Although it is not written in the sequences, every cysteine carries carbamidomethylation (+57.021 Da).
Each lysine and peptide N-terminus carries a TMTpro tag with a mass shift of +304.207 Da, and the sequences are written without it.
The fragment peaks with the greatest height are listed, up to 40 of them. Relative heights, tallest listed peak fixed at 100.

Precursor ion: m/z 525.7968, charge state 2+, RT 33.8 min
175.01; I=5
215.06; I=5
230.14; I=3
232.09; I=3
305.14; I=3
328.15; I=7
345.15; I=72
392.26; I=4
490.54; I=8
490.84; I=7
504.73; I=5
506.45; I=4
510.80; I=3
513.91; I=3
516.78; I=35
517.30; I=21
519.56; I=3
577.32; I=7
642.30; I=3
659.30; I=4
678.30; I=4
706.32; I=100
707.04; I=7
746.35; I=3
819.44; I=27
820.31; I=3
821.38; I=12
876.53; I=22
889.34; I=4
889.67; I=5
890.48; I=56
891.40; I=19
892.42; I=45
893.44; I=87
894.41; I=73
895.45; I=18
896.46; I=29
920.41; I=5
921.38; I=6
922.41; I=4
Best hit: SNAEIGR
How sure: high
Modifications: only the fixed ones
Chemical formula: C37[13C]7H76N12[15N]2O15
Monoisotopic mass: 1049.5790 Da
Explained intensity: 41%
Bond coverage: 5 of 6
Explained peaks: 175.01: y1, 215.06: y2-17, 232.09: y2, 328.15: y3-17, 345.15: y3, 392.26: b1, 516.78: prec-18^2+, 577.32: b3, 642.30: y6-17, 659.30: y6, 678.30: a4, 706.32: b4, 819.44: b5, 820.31: b5 M+1, 876.53: b6

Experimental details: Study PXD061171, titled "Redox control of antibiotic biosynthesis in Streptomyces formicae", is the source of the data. The sample under study is from Streptomyces formicae. Sample details: material: whole-cell biomass; medium: SFM agar; time: 5 days growth. The digesting enzyme was trypsin. Measured on Orbitrap Eclipse (CID). Fragment tolerance: 0.5 m/z.